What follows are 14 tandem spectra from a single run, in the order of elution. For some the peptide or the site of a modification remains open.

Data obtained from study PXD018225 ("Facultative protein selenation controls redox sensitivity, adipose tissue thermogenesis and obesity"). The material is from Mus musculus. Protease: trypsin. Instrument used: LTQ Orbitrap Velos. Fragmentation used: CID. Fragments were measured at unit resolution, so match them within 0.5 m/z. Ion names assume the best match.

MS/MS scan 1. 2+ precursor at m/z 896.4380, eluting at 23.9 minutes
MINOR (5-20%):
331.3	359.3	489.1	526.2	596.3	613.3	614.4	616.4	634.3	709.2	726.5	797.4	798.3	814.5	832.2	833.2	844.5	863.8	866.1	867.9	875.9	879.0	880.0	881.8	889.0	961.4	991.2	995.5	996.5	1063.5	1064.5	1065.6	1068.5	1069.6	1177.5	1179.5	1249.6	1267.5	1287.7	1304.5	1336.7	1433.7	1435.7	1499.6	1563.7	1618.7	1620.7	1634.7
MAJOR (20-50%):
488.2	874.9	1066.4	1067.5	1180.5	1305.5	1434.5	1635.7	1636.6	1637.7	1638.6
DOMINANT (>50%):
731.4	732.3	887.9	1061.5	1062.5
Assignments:
526.2  y4
613.3  y5
726.5  y6
797.4  y7
1061.5  y9
1304.5  y11
1433.7  y12
359.3  b1
488.2  b2
616.4  b3
731.4  b4
832.2  b5
995.5  b6
1066.4  b7
1179.5  b8
596.3  y5-NH3
709.2  y6-NH3
1287.7  y11-NH3
814.5  b5-H2O
1249.6  b9-NH3
1336.7  b10-NH3
1499.6  b11-NH3
331.3  a1
489.1  b2 isotope
Candidate peptides: {"(tmt)-Q(deam)EQDTYALSSYTR": "95%"}

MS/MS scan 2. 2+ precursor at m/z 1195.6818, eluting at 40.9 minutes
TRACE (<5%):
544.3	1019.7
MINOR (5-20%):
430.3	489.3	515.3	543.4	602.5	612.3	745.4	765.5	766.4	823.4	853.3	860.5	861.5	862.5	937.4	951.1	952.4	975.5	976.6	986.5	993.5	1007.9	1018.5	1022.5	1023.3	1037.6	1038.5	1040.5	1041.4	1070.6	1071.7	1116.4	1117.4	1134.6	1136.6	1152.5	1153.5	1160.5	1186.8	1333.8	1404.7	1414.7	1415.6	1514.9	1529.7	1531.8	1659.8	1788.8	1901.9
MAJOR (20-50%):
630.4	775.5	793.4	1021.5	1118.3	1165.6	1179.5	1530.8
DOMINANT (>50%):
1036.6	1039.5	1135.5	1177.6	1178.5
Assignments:
489.3  y2
602.5  y3
860.5  y5
975.5  y6
766.4  y9^2
745.4  b4
986.5  b6
1414.7  b8
1529.7  b9
765.5  b9^2
951.1  b12^2
1514.9  y9-NH3
1039.5  b7-H2O
1007.9  b13^2 or y13-H2O^2
1415.6  b8 isotope
Candidate peptides: {"(tmt)-QEEELQAK(tmt)DEELLK(tmt) as its M+1 isotope": "90%"}

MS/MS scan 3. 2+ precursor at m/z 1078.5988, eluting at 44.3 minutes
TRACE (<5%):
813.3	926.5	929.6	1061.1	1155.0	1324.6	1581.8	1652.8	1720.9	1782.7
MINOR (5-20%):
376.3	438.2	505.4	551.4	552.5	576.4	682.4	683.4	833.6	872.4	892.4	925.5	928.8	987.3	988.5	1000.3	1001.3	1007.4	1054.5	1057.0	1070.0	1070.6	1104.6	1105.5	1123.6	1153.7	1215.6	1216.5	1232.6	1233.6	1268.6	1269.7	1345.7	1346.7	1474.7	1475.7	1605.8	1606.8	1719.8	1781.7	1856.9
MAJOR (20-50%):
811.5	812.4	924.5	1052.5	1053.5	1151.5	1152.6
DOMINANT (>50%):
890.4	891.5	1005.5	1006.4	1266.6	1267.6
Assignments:
376.3  y1
505.4  y2
576.4  y3
833.6  y6
890.4  y7
1005.5  y8
1104.6  y9
1232.6  y10
1345.7  y11
1474.7  y12
1605.8  y13
928.8  y15^2
438.2  b2
551.4  b3
682.4  b4
811.5  b5
924.5  b6
1052.5  b7
1151.5  b8
1266.6  b9
872.4  y7-H2O
1215.6  y10-NH3
1123.6  a8
1216.5  y10-NH3 isotope
Candidate peptides: {"(tmt)-AHLMEIQVN(deam)GGTVAEK(tmt)": "99%"}

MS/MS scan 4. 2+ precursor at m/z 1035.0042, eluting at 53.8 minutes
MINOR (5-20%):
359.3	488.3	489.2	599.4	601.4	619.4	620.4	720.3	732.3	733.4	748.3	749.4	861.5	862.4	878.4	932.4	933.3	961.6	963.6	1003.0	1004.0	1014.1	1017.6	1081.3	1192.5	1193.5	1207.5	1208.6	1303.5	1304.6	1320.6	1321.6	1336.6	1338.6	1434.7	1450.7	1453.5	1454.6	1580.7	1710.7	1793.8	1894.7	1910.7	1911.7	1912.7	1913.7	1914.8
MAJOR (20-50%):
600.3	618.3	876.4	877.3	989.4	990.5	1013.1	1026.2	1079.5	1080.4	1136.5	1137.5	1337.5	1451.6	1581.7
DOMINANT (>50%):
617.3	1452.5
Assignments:
489.2  y5
617.3  y6
732.3  y7
861.5  y8
932.4  y9
1079.5  y10
1192.5  y11
1321.6  y12
1450.7  y13
1581.7  y14
1710.7  y15
359.3  b1
488.3  b2
748.3  b4
877.3  b5
990.5  b6
1137.5  b7
1208.6  b8
1337.5  b9
1452.5  b10
1580.7  b11
1793.8  b14
1894.7  b15
599.4  y6-H2O
600.3  y6-NH3
1303.5  y12-H2O
1320.6  b9-NH3
1434.7  b10-H2O
720.3  a4
1026.2  parent-H2O^2
618.3  y6 isotope
733.4  y7 isotope
862.4  y8 isotope
878.4  b5 isotope
1338.6  b9 isotope
1453.5  b10 isotope
Candidate peptides: {"(tmt)-EEMEQ(deam)LFAEDQGGVTR": "85%", "another sequence or form": "15%"}

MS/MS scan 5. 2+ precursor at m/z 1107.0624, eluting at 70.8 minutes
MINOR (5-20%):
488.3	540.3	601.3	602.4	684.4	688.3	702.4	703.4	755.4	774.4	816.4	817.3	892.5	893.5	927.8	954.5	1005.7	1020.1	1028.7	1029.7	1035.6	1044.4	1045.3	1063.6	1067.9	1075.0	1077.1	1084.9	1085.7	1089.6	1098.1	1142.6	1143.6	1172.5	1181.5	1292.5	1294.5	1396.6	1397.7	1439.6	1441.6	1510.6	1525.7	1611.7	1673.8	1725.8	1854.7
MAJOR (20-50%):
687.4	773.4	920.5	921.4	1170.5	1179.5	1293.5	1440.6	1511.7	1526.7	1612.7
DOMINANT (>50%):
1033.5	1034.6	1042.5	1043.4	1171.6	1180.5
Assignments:
540.3  y4
687.4  y5
816.4  y6
1042.5  y8
1179.5  y9
1292.5  y10
1439.6  y11
1510.6  y12
1611.7  y13
927.8  y15^2
488.3  b2
601.3  b3
702.4  b4
773.4  b5
920.5  b6
1033.5  b7
1170.5  b8
1396.6  b10
1525.7  b11
684.4  b4-H2O
755.4  b5-H2O
892.5  a6
1005.7  a7
1142.6  a8
703.4  b4 isotope
774.4  b5 isotope
817.3  y6 isotope
Candidate peptides: {"(tmt)-EELTAFLHPEEFPHMR as its M+1 isotope": "99%"}

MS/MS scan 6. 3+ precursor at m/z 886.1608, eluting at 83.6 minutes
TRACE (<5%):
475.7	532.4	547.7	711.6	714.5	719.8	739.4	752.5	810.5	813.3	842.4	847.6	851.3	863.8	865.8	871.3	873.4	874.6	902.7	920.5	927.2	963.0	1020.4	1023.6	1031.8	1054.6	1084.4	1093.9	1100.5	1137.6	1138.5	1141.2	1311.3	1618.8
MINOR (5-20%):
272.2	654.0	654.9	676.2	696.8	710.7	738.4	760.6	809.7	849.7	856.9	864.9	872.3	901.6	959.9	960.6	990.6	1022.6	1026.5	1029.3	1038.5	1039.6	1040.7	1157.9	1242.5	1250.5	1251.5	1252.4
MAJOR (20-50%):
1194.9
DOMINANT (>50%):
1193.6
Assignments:
738.4  y4
901.6  y5
1038.5  y6
1137.6  y7
1100.5  y16^2
710.7  b10^2
760.6  b11^2
1618.8  b12
809.7  b12^2
1141.2  b17^2
902.7  y5 isotope
Candidate peptides: {"(tmt)-NLVEQHIQ(deam)DIVVHYTFNK(tmt)": "65%", "(tmt)-NLVEQHIQDIVVHYTFN(deam)K(tmt)": "5%", "another sequence or form": "30%"}

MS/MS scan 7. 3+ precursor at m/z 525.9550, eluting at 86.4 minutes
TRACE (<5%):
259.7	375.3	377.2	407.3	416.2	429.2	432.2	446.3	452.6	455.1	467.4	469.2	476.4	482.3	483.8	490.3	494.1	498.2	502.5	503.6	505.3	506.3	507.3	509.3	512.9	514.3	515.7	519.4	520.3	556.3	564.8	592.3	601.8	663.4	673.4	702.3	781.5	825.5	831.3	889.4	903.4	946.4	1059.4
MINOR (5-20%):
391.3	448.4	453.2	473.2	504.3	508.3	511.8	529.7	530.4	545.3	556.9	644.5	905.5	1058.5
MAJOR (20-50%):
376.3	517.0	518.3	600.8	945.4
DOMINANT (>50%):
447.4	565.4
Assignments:
376.3  y1
447.4  y2
518.3  y3
702.3  b7
831.3  b8
945.4  b9
1058.5  b10
529.7  b10^2
565.4  b11^2
600.8  b12^2
473.2  y7^2 or b9^2
377.2  y1 isotope
448.4  y2 isotope
519.4  y3 isotope
946.4  b9 isotope
1059.4  b10 isotope
Candidate peptides: {"LPMGMTAENLAAK(tmt)": "99%"}

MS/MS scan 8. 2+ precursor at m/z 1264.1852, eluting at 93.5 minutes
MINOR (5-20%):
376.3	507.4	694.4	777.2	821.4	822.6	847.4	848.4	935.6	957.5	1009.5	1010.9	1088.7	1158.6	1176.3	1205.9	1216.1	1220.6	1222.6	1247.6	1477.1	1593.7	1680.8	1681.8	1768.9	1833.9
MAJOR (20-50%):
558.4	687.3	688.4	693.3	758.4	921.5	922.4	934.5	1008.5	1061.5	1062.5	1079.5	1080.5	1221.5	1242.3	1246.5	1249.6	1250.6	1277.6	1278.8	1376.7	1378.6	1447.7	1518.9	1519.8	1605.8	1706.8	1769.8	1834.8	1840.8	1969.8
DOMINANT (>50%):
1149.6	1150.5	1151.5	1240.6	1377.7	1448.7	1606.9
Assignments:
376.3  y1
507.4  y2
693.3  y3
821.4  y4
934.5  y5
1149.6  y7
1277.6  y8
1376.7  y9
1447.7  y10
1518.9  y11
1605.8  y12
1768.9  y13
558.4  b3
687.3  b4
758.4  b5
921.5  b6
1008.5  b7
1079.5  b8
1150.5  b9
1249.6  b10
1377.7  b11
1833.9  b15
1061.5  b8-H2O
688.4  b4 isotope
694.4  y3 isotope
922.4  b6 isotope
935.6  y5 isotope
1009.5  b7 isotope
1151.5  b9 isotope
1250.6  b10 isotope
1378.6  b11 isotope
Candidate peptides: {"(tmt)-QTVEAYSAAVQSQLQWMK(tmt) as its M+1 isotope": "85%", "(tmt)-QTVEAYSAAVQ(deam)SQLQWMK(tmt)": "15%"}

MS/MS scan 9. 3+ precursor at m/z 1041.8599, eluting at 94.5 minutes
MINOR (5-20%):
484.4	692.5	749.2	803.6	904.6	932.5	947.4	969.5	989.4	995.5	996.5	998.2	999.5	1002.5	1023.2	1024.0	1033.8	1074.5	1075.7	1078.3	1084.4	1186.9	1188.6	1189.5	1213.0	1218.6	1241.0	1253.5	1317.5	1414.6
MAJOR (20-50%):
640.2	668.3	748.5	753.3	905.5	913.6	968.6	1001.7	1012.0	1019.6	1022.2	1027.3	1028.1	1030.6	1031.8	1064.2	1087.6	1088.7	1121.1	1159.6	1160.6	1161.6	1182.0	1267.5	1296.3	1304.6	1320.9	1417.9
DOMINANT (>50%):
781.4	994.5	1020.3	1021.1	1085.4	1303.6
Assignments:
1188.6  y12
1317.5  y13
1020.3  y19^2
1084.4  b8
692.5  b11^2
749.2  b12^2
968.6  b15^2
1218.6  b20^2
1296.3  b22^2
1417.9  b25^2
Candidate peptides: {"(tmt)-MHPALSAFPSN(deam)IFYEGSLQNGVTAADR": "20%", "(tmt)-MHPALSAFPSNIFYEGSLQN(deam)GVTAADR": "10%", "(tmt)-MHPALSAFPSNIFYEGSLQNGVTAADR as its M+1 isotope": "5%", "another sequence or form": "65%"}

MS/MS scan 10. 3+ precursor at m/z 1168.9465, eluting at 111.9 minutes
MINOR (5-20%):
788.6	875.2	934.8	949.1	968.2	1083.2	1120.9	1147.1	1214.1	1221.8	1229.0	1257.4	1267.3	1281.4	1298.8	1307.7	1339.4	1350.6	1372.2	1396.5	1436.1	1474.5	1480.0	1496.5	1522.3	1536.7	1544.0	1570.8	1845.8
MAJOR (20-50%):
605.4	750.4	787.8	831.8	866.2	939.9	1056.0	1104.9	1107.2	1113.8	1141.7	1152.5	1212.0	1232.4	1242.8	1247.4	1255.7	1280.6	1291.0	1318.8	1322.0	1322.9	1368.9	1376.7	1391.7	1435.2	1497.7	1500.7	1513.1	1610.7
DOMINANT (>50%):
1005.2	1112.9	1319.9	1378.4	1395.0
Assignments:
750.4  y6
1152.5  y10
1280.6  y12
1496.5  y14
1318.8  b8
831.8  b12^2
875.2  b13^2
1005.2  b15^2
1056.0  b16^2
1112.9  b17^2
1141.7  b18^2
1322.0  b22^2
1378.4  b23^2
1435.2  b24^2
1500.7  b25^2
1544.0  b26^2
1247.4  b21-H2O^2
Candidate peptides: {"(tmt)-IK(tmt)PYGTVTAANSSFLTDGASAMLIMSEDR": "99%"}

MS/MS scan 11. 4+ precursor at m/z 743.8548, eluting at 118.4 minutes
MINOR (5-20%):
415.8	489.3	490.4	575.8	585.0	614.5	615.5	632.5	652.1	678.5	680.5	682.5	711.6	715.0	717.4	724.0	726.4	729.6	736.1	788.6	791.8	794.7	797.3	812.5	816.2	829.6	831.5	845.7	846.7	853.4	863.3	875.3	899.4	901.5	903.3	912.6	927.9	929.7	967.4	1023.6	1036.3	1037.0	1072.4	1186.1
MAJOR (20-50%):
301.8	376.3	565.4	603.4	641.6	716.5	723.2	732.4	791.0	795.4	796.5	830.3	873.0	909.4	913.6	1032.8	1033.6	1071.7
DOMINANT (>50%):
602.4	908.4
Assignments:
376.3  y1
602.4  y3
301.8  y3^2
830.3  y4
415.8  y4^2
901.5  y5
565.4  y6^2
788.6  y10^2
1032.8  y14^2
795.4  b5
908.4  b6
1071.7  b16^2
603.4  y3 isotope
831.5  y4 isotope
909.4  b6 isotope
Candidate peptides: {"(tmt)-EGYSELPYLDMESVC(nem)AC(nem)PEK(tmt) as its M+1 isotope": "99%"}

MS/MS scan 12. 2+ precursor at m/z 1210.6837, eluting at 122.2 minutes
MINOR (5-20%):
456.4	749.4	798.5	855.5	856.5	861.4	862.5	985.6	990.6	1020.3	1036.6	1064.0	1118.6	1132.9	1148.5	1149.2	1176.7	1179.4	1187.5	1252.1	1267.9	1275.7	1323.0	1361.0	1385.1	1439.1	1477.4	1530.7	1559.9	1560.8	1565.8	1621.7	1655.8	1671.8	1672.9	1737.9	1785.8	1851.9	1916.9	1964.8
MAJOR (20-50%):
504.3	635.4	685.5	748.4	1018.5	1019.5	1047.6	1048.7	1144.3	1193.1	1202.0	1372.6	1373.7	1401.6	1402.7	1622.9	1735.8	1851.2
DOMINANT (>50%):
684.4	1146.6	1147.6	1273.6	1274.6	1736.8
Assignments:
504.3  y2
635.4  y3
748.4  y4
861.4  y5
1047.6  y6
1176.7  y7
1273.6  y8
1402.7  y9
1565.8  y10
1622.9  y11
1736.8  y12
1851.9  y13
1964.8  y14
456.4  b2
684.4  b4
798.5  b5
855.5  b6
1018.5  b7
1559.9  b11
1672.9  b12
1785.8  b13
1916.9  b14
1655.8  b12-NH3
990.6  a7
749.4  y4 isotope
1274.6  y8 isotope
1560.8  b11 isotope
1737.9  y12 isotope
Candidate peptides: {"(tmt)-ILIDNGYQ(deam)PEWILMQK(tmt)": "75%", "(tmt)-ILIDN(deam)GYQPEWILMQK(tmt)": "15%"}

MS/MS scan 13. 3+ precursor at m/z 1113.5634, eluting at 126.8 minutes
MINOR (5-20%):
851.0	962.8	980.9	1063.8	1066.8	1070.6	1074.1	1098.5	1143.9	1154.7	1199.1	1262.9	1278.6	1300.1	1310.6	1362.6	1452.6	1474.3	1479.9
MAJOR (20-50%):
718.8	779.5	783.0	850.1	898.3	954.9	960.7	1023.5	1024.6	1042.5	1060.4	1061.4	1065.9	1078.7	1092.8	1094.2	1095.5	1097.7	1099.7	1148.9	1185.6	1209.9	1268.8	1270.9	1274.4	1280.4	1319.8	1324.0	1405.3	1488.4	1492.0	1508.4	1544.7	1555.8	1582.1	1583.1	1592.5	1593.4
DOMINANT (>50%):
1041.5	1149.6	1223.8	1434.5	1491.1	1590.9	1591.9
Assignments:
779.5  y7
1078.7  y9
783.0  y11^2
898.3  y13^2
962.8  y14^2
1149.6  y17^2
1270.9  y19^2
1434.5  y21^2
1491.1  y22^2
1041.5  b6
1223.8  b15^2
1280.4  b16^2
1324.0  b17^2
1488.4  b20^2
1582.1  b22^2
1023.5  b6-H2O
1042.5  b6 isotope
Candidate peptides: {"(tmt)-QLC(nem)VNEPFEETEEK(tmt)WLSSLESTR as its M+1 isotope": "60%", "(tmt)-Q(deam)LC(nem)VNEPFEETEEK(tmt)WLSSLESTR": "20%", "(tmt)-QLC(nem)VN(deam)EPFEETEEK(tmt)WLSSLESTR": "15%"}

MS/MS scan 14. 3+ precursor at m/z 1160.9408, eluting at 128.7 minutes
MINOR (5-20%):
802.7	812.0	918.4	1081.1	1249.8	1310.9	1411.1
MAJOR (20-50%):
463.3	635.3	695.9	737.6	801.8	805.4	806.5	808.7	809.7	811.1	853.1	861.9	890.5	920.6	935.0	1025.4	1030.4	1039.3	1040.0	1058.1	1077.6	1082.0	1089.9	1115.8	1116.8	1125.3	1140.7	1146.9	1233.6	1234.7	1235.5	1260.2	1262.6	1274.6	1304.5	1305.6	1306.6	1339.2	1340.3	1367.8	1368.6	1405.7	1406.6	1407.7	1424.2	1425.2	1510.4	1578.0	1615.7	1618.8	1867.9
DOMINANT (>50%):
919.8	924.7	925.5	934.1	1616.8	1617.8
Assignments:
463.3  y2
635.3  y4
805.4  y6
918.4  y7
1233.6  y9
1304.5  y10
1405.7  y11
1615.7  y13
808.7  y13^2
890.5  b6
1262.6  b8
695.9  b9^2
811.1  b11^2
861.9  b12^2
1115.8  b18-H2O^2
1234.7  y9 isotope
1616.8  y13 isotope
Candidate peptides: {"(tmt)-VPVLDHWWQTETGSPITASC(nem)IGLGN(deam)SK(tmt)": "98%"}